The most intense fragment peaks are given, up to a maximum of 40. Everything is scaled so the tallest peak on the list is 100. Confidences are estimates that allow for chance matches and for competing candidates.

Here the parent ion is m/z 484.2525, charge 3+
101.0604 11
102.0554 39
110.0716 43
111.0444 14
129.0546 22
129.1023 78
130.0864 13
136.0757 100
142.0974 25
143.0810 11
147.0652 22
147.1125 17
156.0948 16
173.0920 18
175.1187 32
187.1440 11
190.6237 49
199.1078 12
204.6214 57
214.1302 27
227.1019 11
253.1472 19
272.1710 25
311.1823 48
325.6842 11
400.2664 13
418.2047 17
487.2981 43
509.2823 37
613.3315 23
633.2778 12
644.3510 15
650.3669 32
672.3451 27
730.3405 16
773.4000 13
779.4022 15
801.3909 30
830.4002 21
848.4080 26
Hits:
1. RPPTGYEYSKPR | 99%
Formula: C65H99N19O19
Matched intensity: 39%
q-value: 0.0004
Marked peaks:
136.0757 imm(Y)
487.2981 y4
102.0554 imm(E)
509.2823 b5
650.3669 y5
175.1187 y1
801.3909 b7
672.3451 b6
272.1710 y2
644.3510 a6
779.4022 y6
400.2664 y3
325.6842 y5++

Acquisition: The sample was taken from Drosophila melanogaster. Proteolysis was carried out with trypsin. Instrument used: Q Exactive. Fragmentation used: HCD.